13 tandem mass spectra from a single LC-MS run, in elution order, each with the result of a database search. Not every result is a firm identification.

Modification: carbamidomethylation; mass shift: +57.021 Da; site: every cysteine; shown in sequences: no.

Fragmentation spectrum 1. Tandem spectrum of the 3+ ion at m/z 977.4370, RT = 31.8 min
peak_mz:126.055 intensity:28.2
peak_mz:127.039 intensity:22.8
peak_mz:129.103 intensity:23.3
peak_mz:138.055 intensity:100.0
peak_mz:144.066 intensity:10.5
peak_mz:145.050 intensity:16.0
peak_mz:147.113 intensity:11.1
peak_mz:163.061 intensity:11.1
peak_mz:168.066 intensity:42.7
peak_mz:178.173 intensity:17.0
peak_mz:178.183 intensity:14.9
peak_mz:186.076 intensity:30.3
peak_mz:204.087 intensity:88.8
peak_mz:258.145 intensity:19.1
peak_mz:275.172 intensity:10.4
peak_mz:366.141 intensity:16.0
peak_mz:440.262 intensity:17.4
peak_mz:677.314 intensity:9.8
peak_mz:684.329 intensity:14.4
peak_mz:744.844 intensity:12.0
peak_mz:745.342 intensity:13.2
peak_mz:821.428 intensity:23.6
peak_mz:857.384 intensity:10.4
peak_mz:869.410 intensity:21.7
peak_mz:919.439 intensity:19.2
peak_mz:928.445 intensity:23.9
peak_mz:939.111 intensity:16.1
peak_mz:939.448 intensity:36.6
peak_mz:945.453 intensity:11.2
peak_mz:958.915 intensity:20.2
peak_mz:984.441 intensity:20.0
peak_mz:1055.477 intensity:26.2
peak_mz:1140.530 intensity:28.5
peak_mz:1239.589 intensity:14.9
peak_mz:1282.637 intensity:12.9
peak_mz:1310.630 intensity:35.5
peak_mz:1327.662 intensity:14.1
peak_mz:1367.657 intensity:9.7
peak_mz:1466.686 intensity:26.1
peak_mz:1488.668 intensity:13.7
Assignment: no peptide assigned

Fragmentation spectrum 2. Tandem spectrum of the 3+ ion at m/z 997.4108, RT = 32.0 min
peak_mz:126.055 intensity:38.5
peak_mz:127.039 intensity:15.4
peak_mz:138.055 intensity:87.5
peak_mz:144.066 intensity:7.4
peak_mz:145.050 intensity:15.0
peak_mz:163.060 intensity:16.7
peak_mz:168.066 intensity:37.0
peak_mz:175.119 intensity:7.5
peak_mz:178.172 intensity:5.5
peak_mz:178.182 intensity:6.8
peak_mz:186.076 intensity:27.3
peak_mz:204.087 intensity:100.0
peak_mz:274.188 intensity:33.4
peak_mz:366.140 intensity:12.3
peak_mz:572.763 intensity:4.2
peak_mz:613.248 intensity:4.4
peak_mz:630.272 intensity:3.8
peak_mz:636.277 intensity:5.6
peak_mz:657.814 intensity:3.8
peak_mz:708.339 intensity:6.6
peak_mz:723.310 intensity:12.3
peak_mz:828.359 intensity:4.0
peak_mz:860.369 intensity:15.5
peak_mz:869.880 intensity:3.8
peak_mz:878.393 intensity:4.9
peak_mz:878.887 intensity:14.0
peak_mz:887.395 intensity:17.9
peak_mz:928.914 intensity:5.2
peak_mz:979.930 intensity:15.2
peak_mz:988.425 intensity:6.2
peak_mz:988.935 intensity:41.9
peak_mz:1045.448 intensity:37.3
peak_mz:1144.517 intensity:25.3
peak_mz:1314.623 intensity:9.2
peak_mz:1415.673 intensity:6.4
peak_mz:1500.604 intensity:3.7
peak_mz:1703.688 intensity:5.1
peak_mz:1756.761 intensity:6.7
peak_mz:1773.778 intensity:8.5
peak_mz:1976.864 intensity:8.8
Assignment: EN(HexNAc2Hex5)DTGIVGQHSSCDVR (confidence 90%)
Mods: an N-glycan of composition HexNAc2Hex5 on N2
Theoretical neutral mass: 2989.1976 Da
Precursor error: +4.3 ppm
Peak annotations:
ion	m/z
oxonium HexNAc	204.087
oxonium HexNAc fragment	138.055
Y1^2	988.935
y9	1045.448
oxonium HexNAc-2H2O	168.066
y2	274.188
oxonium HexNAc-H2O	186.076
y10	1144.517
Y0^2	887.395
y7	860.369
oxonium HexHexNAc	366.140
y6	723.310
y12	1314.623
Y1	1976.864
Y0	1773.778
y1	175.119
oxonium HexNAc fragment	144.066
y13^2	708.339
y13	1415.673
y8	988.425
y5	636.277
b6-NH3	613.248
y10^2	572.763
b6	630.272
y12^2	657.814
b14	1500.604

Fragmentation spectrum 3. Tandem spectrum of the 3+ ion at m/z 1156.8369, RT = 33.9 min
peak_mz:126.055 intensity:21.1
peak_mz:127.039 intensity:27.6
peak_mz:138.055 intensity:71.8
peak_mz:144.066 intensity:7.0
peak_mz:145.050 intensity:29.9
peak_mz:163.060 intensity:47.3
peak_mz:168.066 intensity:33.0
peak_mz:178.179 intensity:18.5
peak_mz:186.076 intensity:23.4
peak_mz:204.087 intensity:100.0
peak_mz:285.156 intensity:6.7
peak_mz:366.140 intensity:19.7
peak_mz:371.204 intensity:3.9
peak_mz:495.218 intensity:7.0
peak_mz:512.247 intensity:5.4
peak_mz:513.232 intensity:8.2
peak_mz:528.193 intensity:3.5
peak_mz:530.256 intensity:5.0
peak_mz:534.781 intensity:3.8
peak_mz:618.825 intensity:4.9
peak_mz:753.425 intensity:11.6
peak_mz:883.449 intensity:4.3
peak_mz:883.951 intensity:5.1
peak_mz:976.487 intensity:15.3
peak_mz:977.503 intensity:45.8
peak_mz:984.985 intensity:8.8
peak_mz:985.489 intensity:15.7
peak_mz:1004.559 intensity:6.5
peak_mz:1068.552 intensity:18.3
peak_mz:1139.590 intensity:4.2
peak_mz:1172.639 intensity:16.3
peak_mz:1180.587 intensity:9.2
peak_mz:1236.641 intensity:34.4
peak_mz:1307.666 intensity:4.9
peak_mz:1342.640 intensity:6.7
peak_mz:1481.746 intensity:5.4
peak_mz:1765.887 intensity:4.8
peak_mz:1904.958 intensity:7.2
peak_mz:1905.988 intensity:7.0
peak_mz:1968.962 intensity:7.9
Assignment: GNLSSAPAPAM(ox)PTALHSK plus an N-glycan near 1703 Da; its composition is open (confidence 90%)
Peak annotations:
ion	m/z
oxonium HexNAc	204.087
oxonium HexNAc fragment	138.055
y12	1236.641
oxonium HexNAc-2H2O	168.066
oxonium HexNAc-H2O	186.076
oxonium HexHexNAc	366.140
y10	1068.552
y12-CH4SO	1172.639
Y1^2 13C	985.489
y7	753.425
Y1^2	984.985
b6-NH3	513.232
Y1	1968.962
oxonium HexNAc fragment	144.066
b3	285.156
y10-CH4SO	1004.559
y15	1481.746
b6-H2O	512.247
b6	530.256
y12^2	618.825
Y0	1765.887
y11	1139.590
y3	371.204
y10^2	534.781
oxonium Hex2HexNAc	528.193

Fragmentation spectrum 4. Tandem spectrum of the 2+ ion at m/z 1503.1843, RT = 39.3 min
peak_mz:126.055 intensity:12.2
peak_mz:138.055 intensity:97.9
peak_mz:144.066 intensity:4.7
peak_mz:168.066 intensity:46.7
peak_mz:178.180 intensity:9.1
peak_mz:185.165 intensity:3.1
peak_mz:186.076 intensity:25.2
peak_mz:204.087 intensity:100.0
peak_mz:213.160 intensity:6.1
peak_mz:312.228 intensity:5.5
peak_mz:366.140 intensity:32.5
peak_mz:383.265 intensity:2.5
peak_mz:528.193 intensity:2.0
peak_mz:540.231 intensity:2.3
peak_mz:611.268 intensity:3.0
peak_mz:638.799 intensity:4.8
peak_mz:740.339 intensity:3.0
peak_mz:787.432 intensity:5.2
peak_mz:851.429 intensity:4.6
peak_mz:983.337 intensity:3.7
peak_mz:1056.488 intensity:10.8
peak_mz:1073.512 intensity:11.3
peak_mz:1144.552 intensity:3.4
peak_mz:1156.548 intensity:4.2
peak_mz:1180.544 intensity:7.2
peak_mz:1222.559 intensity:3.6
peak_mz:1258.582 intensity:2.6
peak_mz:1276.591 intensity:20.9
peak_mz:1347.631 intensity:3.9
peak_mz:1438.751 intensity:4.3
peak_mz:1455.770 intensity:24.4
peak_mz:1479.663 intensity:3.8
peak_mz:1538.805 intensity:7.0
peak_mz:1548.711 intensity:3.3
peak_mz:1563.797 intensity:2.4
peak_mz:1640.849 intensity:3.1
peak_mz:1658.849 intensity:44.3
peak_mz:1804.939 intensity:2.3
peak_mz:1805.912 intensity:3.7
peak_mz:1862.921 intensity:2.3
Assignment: VLVAPPSEEANTTK, glycosylated (about 1550 Da of glycan, composition uncertain) (confidence 90%)
Peak annotations:
ion	m/z
oxonium HexNAc	204.087
oxonium HexNAc fragment	138.055
oxonium HexNAc-2H2O	168.066
Y1	1658.849
oxonium HexHexNAc	366.140
oxonium HexNAc-H2O	186.076
Y0	1455.770
y10	1073.512
y10-NH3	1056.488
b2	213.160
b3	312.228
oxonium HexNAc fragment	144.066
y11	1144.552
a2	185.165
int PPSEEA	611.268
b4	383.265
int PPSEE	540.231
oxonium Hex2HexNAc	528.193

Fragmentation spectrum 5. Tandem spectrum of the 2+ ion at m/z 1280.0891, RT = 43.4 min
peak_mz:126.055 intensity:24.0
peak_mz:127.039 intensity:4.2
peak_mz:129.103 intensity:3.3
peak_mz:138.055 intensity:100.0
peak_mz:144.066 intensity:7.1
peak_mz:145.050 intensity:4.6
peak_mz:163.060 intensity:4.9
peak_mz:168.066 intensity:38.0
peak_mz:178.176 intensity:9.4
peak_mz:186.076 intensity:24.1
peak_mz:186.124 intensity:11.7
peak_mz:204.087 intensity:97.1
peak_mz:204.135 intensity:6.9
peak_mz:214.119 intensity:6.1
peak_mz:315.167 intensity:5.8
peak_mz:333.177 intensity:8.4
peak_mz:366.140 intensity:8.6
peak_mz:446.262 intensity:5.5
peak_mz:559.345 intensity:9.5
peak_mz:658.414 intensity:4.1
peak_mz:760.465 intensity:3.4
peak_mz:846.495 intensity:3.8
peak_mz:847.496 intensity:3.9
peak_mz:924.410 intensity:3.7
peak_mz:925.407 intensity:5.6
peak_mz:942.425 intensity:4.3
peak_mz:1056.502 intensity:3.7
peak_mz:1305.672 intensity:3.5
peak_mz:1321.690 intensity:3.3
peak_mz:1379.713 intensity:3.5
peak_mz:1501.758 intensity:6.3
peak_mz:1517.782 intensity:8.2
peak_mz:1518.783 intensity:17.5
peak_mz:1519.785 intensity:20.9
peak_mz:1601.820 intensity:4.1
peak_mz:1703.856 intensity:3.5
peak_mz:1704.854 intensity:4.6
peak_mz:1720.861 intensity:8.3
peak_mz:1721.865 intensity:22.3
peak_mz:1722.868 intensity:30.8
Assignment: HYNATFKPGGLEGK plus an N-glycan near 1038 Da; its composition is open, taking the precursor as the M+2 isotope peak (confidence 90%)
Peak annotations:
ion	m/z
oxonium HexNAc fragment	138.055
oxonium HexNAc	204.087
oxonium HexNAc-2H2O	168.066
Y1 13C	1722.868
oxonium HexNAc-H2O	186.076
Y1	1721.865
Y0 13C	1519.785
Y0	1518.783
y2-H2O	186.124
oxonium HexHexNAc	366.140
y3	333.177
oxonium HexNAc fragment	144.066
y2	204.135
y3-H2O	315.167
y4	446.262
b10-NH3	1056.502
y1-H2O	129.103

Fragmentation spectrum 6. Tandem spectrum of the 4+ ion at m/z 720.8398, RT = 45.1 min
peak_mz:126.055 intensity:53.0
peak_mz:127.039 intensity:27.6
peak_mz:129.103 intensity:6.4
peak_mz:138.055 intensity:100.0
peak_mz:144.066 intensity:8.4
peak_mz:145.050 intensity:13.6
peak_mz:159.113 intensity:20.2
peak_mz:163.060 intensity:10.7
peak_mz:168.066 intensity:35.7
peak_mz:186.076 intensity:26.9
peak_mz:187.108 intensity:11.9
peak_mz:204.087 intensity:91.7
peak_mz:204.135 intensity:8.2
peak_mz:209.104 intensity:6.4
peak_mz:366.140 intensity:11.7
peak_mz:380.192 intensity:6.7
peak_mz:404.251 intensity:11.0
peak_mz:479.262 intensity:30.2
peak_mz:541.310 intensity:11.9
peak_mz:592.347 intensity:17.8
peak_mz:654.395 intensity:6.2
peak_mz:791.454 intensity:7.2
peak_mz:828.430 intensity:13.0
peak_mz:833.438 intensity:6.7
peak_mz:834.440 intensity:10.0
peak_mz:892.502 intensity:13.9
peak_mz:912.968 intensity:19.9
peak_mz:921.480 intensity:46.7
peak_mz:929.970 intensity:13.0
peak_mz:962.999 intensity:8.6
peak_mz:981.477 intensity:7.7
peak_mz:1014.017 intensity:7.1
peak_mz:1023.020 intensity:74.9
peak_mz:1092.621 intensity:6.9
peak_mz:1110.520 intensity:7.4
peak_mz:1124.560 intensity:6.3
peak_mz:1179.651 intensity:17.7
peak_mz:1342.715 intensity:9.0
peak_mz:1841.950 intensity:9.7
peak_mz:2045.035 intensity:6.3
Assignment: SVAQNYSSITHLHSIGK, glycosylated (about 1038 Da of glycan, composition uncertain) (confidence 90%)
Peak annotations:
ion	m/z
oxonium HexNAc fragment	138.055
oxonium HexNAc	204.087
Y1^2	1023.020
Y0^2	921.480
oxonium HexNAc-2H2O	168.066
oxonium HexNAc-H2O	186.076
y3^2	159.113
y11	1179.651
y8	892.502
y15^2	828.430
b2	187.108
y5	541.310
oxonium HexHexNAc	366.140
y4	404.251
Y0	1841.950
y12	1342.715
oxonium HexNAc fragment	144.066
y2	204.135
y7	791.454
y10	1092.621
y1-H2O	129.103
Y2^2	1124.560
Y1	2045.035
y6	654.395

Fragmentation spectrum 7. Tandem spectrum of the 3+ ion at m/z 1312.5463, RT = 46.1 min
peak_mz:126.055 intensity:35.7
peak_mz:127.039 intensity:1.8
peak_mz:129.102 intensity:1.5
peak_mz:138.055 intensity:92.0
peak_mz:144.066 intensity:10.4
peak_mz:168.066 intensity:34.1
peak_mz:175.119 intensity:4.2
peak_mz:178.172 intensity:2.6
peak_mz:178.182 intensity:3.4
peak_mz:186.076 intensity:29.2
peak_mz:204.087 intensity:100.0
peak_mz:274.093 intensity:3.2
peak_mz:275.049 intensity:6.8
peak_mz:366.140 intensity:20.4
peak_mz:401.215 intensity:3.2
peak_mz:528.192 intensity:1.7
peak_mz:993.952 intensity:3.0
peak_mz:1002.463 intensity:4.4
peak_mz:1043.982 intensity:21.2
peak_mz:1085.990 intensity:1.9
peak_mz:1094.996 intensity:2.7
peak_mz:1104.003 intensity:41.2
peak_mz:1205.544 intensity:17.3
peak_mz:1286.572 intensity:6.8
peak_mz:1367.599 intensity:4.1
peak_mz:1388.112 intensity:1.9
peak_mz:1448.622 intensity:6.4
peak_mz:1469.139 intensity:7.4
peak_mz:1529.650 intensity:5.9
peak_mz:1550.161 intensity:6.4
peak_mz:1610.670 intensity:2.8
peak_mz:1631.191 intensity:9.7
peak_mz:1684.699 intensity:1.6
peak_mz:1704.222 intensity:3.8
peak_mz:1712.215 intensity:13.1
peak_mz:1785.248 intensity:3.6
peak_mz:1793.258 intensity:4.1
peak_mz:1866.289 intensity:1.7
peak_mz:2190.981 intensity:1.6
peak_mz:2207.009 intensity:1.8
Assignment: unassigned

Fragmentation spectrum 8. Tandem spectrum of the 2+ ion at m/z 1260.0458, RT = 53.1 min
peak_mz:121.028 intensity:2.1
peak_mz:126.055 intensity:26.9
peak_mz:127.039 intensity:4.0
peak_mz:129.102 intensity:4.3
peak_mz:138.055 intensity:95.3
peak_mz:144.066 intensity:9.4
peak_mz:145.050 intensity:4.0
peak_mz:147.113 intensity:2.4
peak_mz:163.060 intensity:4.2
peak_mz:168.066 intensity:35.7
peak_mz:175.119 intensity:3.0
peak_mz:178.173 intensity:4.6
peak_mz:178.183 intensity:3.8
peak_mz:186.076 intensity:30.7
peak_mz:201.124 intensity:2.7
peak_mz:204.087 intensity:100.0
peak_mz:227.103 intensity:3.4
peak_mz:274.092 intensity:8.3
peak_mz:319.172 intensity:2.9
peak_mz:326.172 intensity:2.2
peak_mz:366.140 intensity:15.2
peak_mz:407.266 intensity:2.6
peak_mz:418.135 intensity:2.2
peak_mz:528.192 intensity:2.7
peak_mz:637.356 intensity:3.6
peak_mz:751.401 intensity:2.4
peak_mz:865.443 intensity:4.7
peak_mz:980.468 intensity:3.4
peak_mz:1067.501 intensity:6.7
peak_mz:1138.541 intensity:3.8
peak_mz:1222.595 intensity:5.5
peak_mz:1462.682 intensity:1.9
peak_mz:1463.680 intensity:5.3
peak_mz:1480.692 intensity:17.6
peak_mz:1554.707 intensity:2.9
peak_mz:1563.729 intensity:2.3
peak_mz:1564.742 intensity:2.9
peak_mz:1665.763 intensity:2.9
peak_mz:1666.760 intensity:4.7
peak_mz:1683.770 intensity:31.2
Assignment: DLNASDNNTEFLK plus an N-glycan near 1038 Da; its composition is open (confidence 90%)
Peak annotations:
ion	m/z
oxonium HexNAc	204.087
oxonium HexNAc fragment	138.055
oxonium HexNAc-2H2O	168.066
Y1	1683.770
oxonium HexNAc-H2O	186.076
Y0	1480.692
oxonium HexHexNAc	366.140
oxonium HexNAc fragment	144.066
y9	1067.501
y7	865.443
y1-H2O	129.102
y10	1138.541
y5	637.356
y8	980.468
oxonium Hex2HexNAc	528.192
a2	201.124
y3	407.266
y6	751.401
y1	147.113

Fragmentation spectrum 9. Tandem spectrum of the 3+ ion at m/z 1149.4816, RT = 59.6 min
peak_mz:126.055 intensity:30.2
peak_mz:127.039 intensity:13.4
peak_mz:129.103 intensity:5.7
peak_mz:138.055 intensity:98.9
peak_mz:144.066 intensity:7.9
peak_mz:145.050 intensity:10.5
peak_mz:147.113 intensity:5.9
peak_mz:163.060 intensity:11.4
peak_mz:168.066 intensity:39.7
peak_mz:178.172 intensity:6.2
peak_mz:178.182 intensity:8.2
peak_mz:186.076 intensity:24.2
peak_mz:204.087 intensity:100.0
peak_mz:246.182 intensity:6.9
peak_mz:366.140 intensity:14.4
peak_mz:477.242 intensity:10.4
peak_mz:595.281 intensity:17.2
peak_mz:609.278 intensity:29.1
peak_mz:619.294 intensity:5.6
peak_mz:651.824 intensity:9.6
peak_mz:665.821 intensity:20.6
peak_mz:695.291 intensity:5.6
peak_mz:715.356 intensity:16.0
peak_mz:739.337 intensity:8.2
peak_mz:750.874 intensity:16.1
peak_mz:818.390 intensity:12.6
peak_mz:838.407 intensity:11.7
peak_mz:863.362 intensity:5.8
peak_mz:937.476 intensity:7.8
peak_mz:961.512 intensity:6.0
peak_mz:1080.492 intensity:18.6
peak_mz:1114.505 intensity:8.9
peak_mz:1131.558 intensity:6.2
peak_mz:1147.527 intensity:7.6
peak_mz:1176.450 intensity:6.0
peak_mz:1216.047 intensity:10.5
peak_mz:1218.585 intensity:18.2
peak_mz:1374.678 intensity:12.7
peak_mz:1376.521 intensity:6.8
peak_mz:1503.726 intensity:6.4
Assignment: AMN(HexNAc2Hex5)SSSFEGVSGHVVFDASGSR selected as M+2 (confidence 90%)
Mods: an N-glycan of composition HexNAc2Hex5 on N3
Theoretical neutral mass: 3443.4193 Da
Peak annotations:
ion	m/z
oxonium HexNAc	204.087
oxonium HexNAc fragment	138.055
oxonium HexNAc-2H2O	168.066
oxonium HexNAc-H2O	186.076
y12	1218.585
oxonium HexHexNAc	366.140
y14	1374.678
y8	838.407
Y1^2	1216.047
y5	477.242
Y0^2	1114.505
y7	739.337
oxonium HexNAc fragment	144.066
y9	937.476
y15	1503.726
y11	1131.558

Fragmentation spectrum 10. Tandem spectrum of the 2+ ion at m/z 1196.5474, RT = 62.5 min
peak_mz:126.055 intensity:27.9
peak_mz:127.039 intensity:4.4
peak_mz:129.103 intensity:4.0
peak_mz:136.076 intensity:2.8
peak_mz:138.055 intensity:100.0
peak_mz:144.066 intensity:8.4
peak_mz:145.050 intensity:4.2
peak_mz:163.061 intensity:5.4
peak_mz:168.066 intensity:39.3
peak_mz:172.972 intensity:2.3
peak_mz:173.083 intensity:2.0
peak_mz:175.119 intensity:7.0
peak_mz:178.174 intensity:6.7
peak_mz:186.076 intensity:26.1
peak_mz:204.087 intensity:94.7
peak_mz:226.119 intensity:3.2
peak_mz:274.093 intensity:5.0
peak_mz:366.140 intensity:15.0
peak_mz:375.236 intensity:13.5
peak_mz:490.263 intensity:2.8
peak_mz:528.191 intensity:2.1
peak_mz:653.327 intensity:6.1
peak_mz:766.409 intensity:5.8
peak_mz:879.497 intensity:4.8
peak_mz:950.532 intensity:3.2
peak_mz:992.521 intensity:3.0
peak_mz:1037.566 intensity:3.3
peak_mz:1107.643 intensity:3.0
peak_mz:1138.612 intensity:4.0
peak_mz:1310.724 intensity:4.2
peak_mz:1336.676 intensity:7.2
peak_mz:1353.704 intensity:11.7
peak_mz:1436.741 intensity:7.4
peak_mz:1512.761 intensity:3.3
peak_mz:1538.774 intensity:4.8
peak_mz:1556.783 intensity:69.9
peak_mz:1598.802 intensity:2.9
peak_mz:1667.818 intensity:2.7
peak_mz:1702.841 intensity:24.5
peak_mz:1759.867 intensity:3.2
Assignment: TNTSALLYDSLR carrying about 1038 Da of N-glycan of unsettled composition (confidence 90%)
Peak annotations:
ion	m/z
oxonium HexNAc fragment	138.055
oxonium HexNAc	204.087
Y1	1556.783
oxonium HexNAc-2H2O	168.066
oxonium HexNAc-H2O	186.076
Y1+Fuc	1702.841
oxonium HexHexNAc	366.140
y3	375.236
Y0	1353.704
oxonium HexNAc fragment	144.066
y1	175.119
y5	653.327
y6	766.409
y7	879.497
y10	1138.612
y9	1037.566
y8	950.532
Y2	1759.867
y4	490.263
immonium Y	136.076
oxonium Hex2HexNAc	528.191

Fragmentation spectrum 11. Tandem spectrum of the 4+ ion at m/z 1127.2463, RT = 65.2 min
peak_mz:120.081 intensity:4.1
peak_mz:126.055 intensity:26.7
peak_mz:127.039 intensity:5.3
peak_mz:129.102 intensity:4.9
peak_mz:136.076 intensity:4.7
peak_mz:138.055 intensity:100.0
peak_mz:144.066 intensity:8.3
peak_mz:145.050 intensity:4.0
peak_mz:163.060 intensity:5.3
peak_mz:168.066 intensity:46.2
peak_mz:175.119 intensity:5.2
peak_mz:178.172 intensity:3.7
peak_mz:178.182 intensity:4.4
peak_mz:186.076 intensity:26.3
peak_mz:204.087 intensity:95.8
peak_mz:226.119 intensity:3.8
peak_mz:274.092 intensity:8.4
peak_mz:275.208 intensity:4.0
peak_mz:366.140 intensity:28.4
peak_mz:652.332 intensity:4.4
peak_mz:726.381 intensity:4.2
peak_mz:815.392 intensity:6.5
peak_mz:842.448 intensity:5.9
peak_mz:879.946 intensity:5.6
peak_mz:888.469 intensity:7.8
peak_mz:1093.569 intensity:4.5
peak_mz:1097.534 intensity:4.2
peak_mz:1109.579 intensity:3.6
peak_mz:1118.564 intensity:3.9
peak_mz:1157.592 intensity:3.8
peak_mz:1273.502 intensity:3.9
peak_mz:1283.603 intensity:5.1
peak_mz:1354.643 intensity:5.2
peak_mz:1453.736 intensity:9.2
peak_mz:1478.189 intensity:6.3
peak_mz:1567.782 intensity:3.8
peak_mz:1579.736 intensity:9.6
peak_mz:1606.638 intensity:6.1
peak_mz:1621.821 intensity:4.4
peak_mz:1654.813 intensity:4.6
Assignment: VDQNDNTSLQWSNPAQQTLYFDDKK, glycosylated (about 1550 Da of glycan, composition uncertain), taking the precursor as the M+1 isotope peak (confidence 90%)
Peak annotations:
ion	m/z
oxonium HexNAc fragment	138.055
oxonium HexNAc	204.087
oxonium HexNAc-2H2O	168.066
oxonium HexHexNAc	366.140
oxonium HexNAc-H2O	186.076
Y1^2	1579.736
y12	1453.736
oxonium HexNAc fragment	144.066
y6	815.392
Y0^2	1478.189
y1-H2O	129.102
immonium Y	136.076
y14	1654.813
y5	652.332
immonium F	120.081
y2	275.208
y13	1567.782
y9	1157.592

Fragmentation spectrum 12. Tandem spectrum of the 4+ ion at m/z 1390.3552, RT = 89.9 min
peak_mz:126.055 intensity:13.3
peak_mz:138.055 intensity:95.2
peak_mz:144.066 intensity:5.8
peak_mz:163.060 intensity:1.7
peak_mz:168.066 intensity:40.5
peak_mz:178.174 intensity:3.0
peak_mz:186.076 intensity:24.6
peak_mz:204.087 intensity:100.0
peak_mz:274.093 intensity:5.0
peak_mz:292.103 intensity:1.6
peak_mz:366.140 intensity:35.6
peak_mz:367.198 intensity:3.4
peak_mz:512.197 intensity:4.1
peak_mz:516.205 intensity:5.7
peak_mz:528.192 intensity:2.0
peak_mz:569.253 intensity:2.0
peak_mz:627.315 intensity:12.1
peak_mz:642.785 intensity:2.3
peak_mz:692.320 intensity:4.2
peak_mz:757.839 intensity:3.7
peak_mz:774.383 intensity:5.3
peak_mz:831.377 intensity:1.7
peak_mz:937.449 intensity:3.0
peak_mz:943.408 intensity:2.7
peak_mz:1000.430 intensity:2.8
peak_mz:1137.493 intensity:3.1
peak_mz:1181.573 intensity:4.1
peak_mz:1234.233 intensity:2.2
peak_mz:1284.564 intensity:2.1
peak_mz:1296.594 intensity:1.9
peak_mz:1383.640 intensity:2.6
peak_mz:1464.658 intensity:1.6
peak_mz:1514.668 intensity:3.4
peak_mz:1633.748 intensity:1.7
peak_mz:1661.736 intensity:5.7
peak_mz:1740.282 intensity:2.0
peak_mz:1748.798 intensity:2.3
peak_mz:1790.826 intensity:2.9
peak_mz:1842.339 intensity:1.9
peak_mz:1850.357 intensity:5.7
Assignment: RDEDAENLGHFVMFPANGSIDLMYFPYYGK carrying about 2061 Da of N-glycan of unsettled composition, taking the precursor as the M+1 isotope peak (confidence 90%)
Peak annotations:
ion	m/z
oxonium HexNAc	204.087
oxonium HexNAc fragment	138.055
oxonium HexNAc-2H2O	168.066
oxonium HexHexNAc	366.140
oxonium HexNAc-H2O	186.076
y5	627.315
oxonium HexNAc fragment	144.066
b14	1661.736
Y1^2	1850.357
b4	516.205
y6	774.383
b12^2	692.320
y9	1181.573
oxonium HexHexNAcFuc	512.197
b13^2	757.839
b13	1514.668
y3	367.198
b10	1137.493
y7	937.449
b9	1000.430
b8	943.408
b12	1383.640
b11^2	642.785
Y0^2	1748.798
b11	1284.564
oxonium Hex2HexNAc	528.192
b10^2	569.253
y10	1296.594
a14	1633.748
b14^2	831.377

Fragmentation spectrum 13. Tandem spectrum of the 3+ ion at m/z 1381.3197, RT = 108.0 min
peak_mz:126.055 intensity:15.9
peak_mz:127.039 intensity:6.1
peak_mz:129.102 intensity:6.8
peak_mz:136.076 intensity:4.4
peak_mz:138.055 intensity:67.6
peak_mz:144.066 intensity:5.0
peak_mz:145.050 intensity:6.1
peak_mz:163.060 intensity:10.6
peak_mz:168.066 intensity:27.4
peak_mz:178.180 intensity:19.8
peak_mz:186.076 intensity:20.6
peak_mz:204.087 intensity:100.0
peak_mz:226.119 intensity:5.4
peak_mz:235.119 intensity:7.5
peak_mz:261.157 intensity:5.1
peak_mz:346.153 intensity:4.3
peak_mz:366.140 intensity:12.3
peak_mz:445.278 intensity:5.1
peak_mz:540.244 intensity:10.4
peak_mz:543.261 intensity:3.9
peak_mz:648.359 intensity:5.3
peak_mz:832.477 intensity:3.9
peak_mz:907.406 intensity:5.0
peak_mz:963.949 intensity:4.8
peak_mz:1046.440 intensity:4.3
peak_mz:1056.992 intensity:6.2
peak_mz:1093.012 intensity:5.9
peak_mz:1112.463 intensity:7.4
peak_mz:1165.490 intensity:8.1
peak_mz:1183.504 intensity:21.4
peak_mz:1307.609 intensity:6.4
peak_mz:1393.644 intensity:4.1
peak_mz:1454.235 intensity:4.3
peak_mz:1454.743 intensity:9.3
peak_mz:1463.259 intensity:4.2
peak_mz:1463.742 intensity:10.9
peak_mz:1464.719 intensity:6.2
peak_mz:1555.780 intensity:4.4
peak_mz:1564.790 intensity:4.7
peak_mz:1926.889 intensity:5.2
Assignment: unidentified

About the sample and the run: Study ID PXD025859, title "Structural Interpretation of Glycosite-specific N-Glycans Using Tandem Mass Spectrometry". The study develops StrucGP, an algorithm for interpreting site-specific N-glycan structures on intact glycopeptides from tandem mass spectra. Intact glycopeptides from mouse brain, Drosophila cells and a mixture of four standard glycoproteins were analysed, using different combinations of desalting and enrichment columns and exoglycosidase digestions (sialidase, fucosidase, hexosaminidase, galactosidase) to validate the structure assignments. Recorded for this sample: organism: Mus musculus; material: brain; treatment: hexosaminidase. The protease used was trypsin. Run on Orbitrap Fusion Lumos, fragmented with HCD.